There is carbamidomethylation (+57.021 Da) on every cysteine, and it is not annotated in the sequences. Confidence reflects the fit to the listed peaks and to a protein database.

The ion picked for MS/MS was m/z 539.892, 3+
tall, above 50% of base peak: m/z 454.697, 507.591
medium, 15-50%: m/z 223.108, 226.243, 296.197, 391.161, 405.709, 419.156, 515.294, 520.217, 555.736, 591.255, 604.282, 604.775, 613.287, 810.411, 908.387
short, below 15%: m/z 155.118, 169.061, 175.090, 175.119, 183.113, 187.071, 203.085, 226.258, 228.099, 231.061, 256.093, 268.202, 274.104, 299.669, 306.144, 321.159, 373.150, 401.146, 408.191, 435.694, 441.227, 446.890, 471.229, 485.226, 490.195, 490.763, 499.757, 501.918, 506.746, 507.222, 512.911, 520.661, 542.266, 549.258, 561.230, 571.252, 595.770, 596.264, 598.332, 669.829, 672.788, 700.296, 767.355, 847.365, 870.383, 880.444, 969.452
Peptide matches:
  EGSYAAMPDT(ph)PKDR [99%]
Formula: C64H101N18O27PS | Calculated mass: 1616.6542 Da | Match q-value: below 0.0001 | Organism: Arabidopsis thaliana
Assignments: y1 = 175.119 | y4 = 515.294 | y7 = 908.387 | y7^2 = 454.697 | y8^2 = 520.217 | y9^2 = 555.736 | y10^2 = 591.255 | y11^2 = 672.788 | b2 = 187.071 | b3 = 274.104 | y5-H3PO4 = 598.332 | y5-H3PO4^2 = 299.669 | y7-H3PO4 = 810.411 | y7-H3PO4^2 = 405.709 | y8-H3PO4^2 = 471.229 | y9-H3PO4^2 = 506.746 | y10-H3PO4^2 = 542.266 | b2-H2O = 169.061 | b3-H2O = 256.093 | b4-H2O = 419.156 | b5-H2O = 490.195 | b6-H2O = 561.230 | int(AM-CO) = 175.090 | int(AM) = 203.085 | int(YAA) = 306.144

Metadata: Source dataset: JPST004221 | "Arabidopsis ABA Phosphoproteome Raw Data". The sample was prepared from Arabidopsis thaliana. Protease: trypsin. How were the spectra acquired? On Q Exactive, using HCD.